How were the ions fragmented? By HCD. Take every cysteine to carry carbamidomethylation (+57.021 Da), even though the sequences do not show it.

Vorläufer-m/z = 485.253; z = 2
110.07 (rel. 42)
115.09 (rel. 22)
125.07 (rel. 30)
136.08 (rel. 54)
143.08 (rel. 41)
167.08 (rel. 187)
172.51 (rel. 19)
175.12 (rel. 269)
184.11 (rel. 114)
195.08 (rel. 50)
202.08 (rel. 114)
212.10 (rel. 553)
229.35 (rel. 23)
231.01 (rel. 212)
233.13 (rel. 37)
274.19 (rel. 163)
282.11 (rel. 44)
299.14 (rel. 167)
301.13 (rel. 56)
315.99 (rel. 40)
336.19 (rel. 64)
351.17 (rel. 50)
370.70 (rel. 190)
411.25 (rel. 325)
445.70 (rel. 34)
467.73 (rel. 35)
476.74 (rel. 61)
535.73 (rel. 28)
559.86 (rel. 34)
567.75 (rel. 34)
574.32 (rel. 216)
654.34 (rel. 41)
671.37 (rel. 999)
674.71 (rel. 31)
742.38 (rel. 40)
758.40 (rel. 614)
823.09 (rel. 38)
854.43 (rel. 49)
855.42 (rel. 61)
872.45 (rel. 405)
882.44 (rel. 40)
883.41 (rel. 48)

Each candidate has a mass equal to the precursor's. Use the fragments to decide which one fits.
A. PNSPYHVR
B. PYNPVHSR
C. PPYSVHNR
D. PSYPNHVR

Option A: PNSPYHVR.

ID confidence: 0.99
Assigned peaks:
m/z 175.12: y1 +R
m/z 274.19: y2 +V
m/z 411.25: y3 +H
m/z 574.32: y4 +Y
m/z 671.37: y5 +P
m/z 336.19: y5^2
m/z 758.40: y6 +S
m/z 872.45: y7 +N
m/z 212.10: b2 +PN
m/z 299.14: b3 +S
m/z 654.34: y5-NH3
m/z 370.70: y6-H2O^2
m/z 854.43: y7-H2O
m/z 855.42: y7-NH3
m/z 195.08: b2-NH3
m/z 282.11: b3-NH3
m/z 184.11: a2
m/z 476.74: p-NH3^2
m/z 202.08: int(NS)
m/z 301.13: int(YH)
m/z 110.07: immonium H
m/z 136.08: immonium Y